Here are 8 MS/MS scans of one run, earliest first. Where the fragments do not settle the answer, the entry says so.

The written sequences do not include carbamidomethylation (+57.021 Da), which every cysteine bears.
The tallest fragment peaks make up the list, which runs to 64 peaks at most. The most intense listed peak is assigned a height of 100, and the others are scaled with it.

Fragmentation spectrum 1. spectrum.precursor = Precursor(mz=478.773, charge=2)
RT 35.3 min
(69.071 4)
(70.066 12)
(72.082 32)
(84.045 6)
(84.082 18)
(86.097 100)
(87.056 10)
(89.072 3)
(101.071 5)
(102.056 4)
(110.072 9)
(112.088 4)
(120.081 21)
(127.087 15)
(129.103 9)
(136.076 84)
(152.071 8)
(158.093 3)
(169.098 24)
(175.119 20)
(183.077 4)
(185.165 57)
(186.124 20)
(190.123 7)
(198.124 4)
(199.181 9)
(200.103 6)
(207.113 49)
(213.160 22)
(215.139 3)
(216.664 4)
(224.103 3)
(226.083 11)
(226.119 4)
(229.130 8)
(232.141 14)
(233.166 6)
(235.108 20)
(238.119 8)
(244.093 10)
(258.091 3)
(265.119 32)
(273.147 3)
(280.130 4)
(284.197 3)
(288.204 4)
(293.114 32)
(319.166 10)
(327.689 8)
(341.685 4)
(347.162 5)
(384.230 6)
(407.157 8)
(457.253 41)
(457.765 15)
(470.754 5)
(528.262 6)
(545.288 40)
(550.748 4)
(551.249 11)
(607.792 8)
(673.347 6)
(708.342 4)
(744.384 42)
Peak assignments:
175.119	y1 +R
288.204	y2 +I
545.288	y4 +PC
273.147	y4^2
673.347	y5 +Q
744.384	y6 +A
213.160	b2 +VI
284.197	b3 +A
158.093	y1-NH3
528.262	y4-NH3
185.165	a2
70.066	immonium P
72.082	immonium V
84.045	immonium Q-NH3
86.097	immonium L/I
101.071	immonium Q
112.088	immonium R-NH3
Candidate sequences:
1) VIAQPCIR	95%
Mods: only the fixed ones

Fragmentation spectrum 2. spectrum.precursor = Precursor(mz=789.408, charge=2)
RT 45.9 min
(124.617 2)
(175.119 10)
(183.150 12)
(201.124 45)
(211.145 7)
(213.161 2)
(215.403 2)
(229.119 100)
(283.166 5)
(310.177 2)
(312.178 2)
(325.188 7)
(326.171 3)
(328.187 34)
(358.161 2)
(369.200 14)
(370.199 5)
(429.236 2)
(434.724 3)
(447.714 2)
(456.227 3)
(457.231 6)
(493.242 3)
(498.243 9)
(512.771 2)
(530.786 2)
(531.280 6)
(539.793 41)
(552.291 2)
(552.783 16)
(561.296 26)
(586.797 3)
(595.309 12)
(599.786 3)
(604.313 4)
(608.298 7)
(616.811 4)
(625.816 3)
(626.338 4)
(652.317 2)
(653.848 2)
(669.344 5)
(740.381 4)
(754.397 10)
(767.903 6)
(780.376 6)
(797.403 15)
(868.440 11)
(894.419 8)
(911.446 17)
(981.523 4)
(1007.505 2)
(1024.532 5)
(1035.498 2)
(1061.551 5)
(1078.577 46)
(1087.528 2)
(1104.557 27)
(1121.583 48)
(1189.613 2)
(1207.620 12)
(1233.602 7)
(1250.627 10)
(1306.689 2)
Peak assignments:
175.119	y1 +R
312.178	y2 +H
369.200	y3 +G
498.243	y4 +E
669.344	y5 +K(+43.01)
740.381	y6 +A
797.403	y7 +G
911.446	y8 +N
456.227	y8^2
1024.532	y9 +L
512.771	y9^2
1121.583	y10 +P
561.296	y10^2
1250.627	y11 +E
625.816	y11^2
229.119	b2 +DL
328.187	b3 +V
457.231	b4 +E
652.317	y5-NH3
780.376	y7-NH3
894.419	y8-NH3
447.714	y8-NH3^2
1007.505	y9-NH3
1104.557	y10-NH3
552.291	y10-H2O^2
552.783	y10-NH3^2
1233.602	y11-NH3
616.811	y11-H2O^2
310.177	b3-H2O
201.124	a2
429.236	a4
183.150	internal-PL-CO
211.145	internal-PL
213.161	internal-LV
325.188	internal-PLN
326.171	internal-VEP
Candidate sequences:
1) DLVEPLNGAK(+43.01)EGHR	90%
Mods: carbamylation on K10

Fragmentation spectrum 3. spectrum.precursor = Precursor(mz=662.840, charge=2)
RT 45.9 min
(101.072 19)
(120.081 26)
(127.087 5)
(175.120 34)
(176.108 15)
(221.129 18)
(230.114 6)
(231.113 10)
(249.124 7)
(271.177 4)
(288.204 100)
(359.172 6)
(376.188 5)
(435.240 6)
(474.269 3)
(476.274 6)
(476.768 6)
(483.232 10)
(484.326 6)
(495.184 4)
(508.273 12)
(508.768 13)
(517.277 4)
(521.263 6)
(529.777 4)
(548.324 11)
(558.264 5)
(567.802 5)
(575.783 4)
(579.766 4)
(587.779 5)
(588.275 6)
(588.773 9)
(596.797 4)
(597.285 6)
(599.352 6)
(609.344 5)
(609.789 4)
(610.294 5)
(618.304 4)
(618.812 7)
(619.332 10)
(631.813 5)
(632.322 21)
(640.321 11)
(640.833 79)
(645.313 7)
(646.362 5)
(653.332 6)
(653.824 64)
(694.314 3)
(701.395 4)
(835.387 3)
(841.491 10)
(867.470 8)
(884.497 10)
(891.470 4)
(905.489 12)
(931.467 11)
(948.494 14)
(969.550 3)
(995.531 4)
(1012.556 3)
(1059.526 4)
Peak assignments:
175.120	y1 +R
288.204	y2 +L
435.240	y3 +M(+15.99)
548.324	y4 +L
891.470	y7 +GK(+43.01)D
948.494	y8 +G
249.124	b2 +FT
575.783	b10^2
271.177	y2-NH3
484.326	y4-CH4SO
599.352	y5-CH4SO
884.497	y8-CH4SO
931.467	y8-NH3
1012.556	y9-CH4SO
1059.526	y9-NH3
529.777	y9-H2O^2
231.113	b2-H2O
359.172	b3-H2O
221.129	a2
230.114	internal-TQ
101.072	immonium Q
120.081	immonium F
Candidate sequences:
1) FTQGGK(+43.01)DLM(+15.99)LR	85%
Mods: carbamylation on K6 and oxidation on M9

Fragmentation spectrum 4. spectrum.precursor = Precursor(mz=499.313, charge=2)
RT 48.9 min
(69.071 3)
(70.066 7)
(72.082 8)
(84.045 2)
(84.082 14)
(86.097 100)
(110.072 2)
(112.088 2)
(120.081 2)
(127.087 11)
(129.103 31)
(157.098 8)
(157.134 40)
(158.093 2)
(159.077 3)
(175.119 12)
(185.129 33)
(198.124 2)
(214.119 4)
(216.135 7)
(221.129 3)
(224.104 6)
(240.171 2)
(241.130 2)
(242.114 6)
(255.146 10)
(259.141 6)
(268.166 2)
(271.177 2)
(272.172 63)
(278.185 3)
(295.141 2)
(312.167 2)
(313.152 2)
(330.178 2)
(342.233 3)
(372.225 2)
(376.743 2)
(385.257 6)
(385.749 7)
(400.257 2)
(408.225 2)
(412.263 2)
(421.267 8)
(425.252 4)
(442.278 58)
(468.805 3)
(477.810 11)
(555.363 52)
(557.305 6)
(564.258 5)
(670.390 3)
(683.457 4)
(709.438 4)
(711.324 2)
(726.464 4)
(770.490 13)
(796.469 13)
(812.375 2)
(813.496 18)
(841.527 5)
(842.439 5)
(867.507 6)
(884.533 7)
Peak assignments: no assignments
Candidate sequences: no reliable match

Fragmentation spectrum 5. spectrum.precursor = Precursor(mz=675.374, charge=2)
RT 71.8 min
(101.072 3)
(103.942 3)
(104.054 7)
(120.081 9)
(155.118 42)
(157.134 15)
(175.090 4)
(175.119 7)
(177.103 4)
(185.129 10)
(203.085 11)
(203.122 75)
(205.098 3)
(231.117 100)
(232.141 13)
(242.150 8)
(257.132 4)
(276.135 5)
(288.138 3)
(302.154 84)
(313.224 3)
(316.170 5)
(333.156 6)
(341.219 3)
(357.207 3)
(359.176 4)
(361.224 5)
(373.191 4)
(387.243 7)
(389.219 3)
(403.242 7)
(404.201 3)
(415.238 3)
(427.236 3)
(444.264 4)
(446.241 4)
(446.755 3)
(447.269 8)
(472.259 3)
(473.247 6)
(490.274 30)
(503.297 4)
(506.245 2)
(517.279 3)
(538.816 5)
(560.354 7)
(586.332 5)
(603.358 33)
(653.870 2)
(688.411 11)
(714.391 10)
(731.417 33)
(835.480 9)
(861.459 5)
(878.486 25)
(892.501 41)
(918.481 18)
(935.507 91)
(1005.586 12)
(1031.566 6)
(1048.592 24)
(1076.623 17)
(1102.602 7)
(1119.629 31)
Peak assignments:
175.119	y1 +R
232.141	y2 +G
403.242	y3 +K(+43.01)
490.274	y4 +S
603.358	y5 +L
731.417	y6 +Q
878.486	y7 +F
935.507	y8 +G
1048.592	y9 +L
1119.629	y10 +A
231.117	b2 +VM
302.154	b3 +A
415.238	b4 +L
472.259	b5 +G
473.247	y4-NH3
586.332	y5-NH3
714.391	y6-NH3
357.207	y6-H2O^2
861.459	y7-NH3
918.481	y8-NH3
1031.566	y9-NH3
1102.602	y10-NH3
203.122	a2
387.243	a4
444.264	a5
157.134	internal-AL-CO
175.090	internal-MA-CO
177.103	internal-GF-CO
185.129	internal-AL
203.085	internal-MA
205.098	internal-GF
242.150	internal-QL
276.135	internal-FQ
316.170	internal-MAL
333.156	internal-GFQ
373.191	internal-MALG
389.219	internal-FQL
446.241	internal-LGFQ
101.072	immonium Q
104.054	immonium M
120.081	immonium F
Candidate sequences:
1) VMALGFQLSK(+43.01)GR	90%
Mods: carbamylation on K10

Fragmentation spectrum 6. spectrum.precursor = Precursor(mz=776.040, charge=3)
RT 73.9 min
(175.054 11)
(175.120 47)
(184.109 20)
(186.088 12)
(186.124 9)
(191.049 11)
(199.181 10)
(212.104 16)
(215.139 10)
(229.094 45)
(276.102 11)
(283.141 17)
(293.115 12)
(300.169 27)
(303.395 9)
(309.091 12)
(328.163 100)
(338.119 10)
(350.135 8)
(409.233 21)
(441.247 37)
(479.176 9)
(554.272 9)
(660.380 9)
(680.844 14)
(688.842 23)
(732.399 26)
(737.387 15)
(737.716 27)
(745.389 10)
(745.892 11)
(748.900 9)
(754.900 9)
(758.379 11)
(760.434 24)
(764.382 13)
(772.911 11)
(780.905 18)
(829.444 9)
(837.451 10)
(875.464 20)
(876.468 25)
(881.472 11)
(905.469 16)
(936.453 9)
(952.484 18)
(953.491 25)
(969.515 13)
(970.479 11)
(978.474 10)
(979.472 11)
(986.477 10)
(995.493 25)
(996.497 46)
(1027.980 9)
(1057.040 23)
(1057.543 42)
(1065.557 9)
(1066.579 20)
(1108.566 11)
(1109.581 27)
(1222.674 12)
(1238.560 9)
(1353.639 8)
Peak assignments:
175.120	y1 +R
409.233	y3 +PH
986.477	y8
688.842	y12^2
745.389	y13^2 +I
780.905	y14^2 +A
837.451	y15^2 +I
175.054	b1 +(+43.01)-M
338.119	b2 +Y
745.892	y13^2 13C
Candidate sequences:
1) (+43.01)-MYEGEIAIGPVHSTM(+15.99)LEPHR	35%

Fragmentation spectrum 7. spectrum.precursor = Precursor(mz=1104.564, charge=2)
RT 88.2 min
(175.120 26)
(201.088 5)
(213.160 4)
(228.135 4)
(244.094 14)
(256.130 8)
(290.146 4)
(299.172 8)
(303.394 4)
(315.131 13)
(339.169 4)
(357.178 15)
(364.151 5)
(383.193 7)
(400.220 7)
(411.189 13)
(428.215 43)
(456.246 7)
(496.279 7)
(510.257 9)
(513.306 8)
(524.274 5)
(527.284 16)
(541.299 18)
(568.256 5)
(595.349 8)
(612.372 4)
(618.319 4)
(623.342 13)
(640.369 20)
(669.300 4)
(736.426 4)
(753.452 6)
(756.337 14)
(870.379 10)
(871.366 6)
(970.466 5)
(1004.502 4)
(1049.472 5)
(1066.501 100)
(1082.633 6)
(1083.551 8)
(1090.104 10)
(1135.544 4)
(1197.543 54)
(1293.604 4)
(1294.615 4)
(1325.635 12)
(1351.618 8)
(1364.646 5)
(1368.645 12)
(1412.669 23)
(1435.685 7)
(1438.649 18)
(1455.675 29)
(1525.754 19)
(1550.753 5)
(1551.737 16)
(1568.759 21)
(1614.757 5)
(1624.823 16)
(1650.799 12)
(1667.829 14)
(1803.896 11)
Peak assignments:
175.120	y1 +R
290.146	y2 +D
568.256	y4 +FM
669.300	y5 +T
756.337	y6 +S
870.379	y7 +N
1066.501	y9 +PV
1197.543	y10 +M
1368.645	y11 +K(+43.01)
1455.675	y12 +S
1568.759	y13 +L
1667.829	y14 +V
299.172	b3 +IAN
428.215	b4 +E
541.299	b5 +I
640.369	b6 +V
753.452	b7 +L
1049.472	y9-NH3
1351.618	y11-NH3
1438.649	y12-NH3
1550.753	y13-H2O
1551.737	y13-NH3
1650.799	y14-NH3
411.189	b4-NH3
524.274	b5-NH3
623.342	b6-NH3
736.426	b7-NH3
400.220	a4
513.306	a5
612.372	a6
213.160	internal-IV
244.094	internal-NE
315.131	internal-ANE
339.169	internal-NEI-H2O
357.178	internal-NEI
456.246	internal-NEIV
Candidate sequences:
1) IANEIVLSK(+43.01)MPVNSTFMDR	90%
Mods: carbamylation on K9

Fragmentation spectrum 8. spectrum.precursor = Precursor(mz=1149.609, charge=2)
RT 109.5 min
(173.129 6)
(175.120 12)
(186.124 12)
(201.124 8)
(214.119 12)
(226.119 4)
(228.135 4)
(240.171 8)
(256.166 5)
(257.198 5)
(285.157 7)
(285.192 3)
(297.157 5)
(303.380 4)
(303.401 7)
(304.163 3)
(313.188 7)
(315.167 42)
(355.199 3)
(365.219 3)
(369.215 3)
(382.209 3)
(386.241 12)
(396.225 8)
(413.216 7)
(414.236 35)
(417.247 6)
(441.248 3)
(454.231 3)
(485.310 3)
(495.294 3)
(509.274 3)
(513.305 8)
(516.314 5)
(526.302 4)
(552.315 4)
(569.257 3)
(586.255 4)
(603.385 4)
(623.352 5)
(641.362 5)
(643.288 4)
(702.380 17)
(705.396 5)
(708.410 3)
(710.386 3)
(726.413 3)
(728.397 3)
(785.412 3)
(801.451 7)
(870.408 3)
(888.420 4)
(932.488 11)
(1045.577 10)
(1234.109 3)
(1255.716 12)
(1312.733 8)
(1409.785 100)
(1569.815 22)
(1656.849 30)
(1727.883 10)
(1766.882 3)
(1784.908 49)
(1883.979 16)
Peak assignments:
175.120	y1 +R
304.163	y2 +E
417.247	y3 +L
516.314	y4 +V
702.380	y6 +GE
801.451	y7 +V
932.488	y8 +M
1045.577	y9 +L
1255.716	y11 +PI
1312.733	y12 +G
1409.785	y13 +P
705.396	y13^2
1569.815	y14 +C
785.412	y14^2
1656.849	y15 +S
1727.883	y16 +A
1784.908	y17 +G
1883.979	y18 +V
201.124	b2 +SI
315.167	b3 +N
414.236	b4 +V
513.305	b5 +V
641.362	b7 +GA
728.397	b8 +S
888.420	b9 +C
1766.882	y17-H2O
297.157	b3-H2O
396.225	b4-H2O
495.294	b5-H2O
552.315	b6-H2O
623.352	b7-H2O
710.386	b8-H2O
870.408	b9-H2O
173.129	a2
386.241	a4
485.310	a5
186.124	internal-NV-CO
214.119	internal-NV
228.135	internal-IN
256.166	internal-VVG
313.188	internal-NVV
365.219	internal-PGPI
Candidate sequences:
1) SINVVGASCPGPILMVGEVLER selected as M+1	99%
Mods: only the fixed ones

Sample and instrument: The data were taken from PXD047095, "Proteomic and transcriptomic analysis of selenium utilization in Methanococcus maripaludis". Species: Methanococcus maripaludis. Sample conditions: strain: JJ (DSM 2067); genome: CP026606; material: cells; medium: McSe medium. Proteolytic enzyme: trypsin. Instrument: Q Exactive; fragmentation: HCD.